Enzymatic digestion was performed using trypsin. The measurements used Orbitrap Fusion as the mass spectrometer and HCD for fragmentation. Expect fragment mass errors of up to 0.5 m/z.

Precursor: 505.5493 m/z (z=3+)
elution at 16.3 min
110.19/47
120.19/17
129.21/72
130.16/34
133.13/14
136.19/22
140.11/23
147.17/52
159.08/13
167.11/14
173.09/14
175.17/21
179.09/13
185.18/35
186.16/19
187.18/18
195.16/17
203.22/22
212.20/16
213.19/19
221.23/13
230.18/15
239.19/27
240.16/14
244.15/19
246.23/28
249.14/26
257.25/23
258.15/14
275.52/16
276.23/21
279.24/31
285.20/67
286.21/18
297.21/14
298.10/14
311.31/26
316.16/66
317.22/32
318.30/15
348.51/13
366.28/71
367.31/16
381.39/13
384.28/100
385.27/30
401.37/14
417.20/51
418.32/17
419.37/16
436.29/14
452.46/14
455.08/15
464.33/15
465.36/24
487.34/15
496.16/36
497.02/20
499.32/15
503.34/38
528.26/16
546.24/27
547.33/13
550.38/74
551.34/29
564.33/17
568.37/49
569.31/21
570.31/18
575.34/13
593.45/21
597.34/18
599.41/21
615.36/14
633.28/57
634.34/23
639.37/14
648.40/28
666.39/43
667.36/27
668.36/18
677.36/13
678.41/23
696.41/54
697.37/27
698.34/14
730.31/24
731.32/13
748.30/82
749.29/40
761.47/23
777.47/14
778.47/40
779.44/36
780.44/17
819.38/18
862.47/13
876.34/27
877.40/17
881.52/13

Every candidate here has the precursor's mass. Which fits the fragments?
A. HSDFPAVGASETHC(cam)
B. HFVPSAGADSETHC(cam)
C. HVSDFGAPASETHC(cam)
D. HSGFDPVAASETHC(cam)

B; HFVPSAGADSETHC(cam). b and y ions matched: 11 for A, 17 for B, 11 for C and 7 for D.

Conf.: secure
Interpreted peaks:
| m/z | ion |
|---|---|
| 384.28 | b3 or b8²⁺ |
| 748.30 | y6 |
| 366.28 | b3-H2O |
| 285.20 | b2 |
| 316.16 | y2 |
| 633.28 | y5 |
| 696.41 | b7 |
| 417.20 | y3 |
| 568.37 | b5 |
| 110.19 | immonium H |
| 749.29 | y6 isotope |
| 546.24 | y4 |
| 876.34 | y8 |
| 697.37 | b7 isotope |
| 730.31 | y6-H2O |
| 634.34 | y5 isotope |
| 569.31 | b5 isotope |
| 819.38 | y7 |
| 120.19 | immonium F |
| 418.32 | y3 isotope |
| 877.40 | y8 isotope |
| 367.31 | b3-H2O isotope |
| 528.26 | y4-H2O |
| 298.10 | y2-H2O |
| 639.37 | b6 |
| 731.32 | y6-H2O isotope |
| 179.09 | y1 |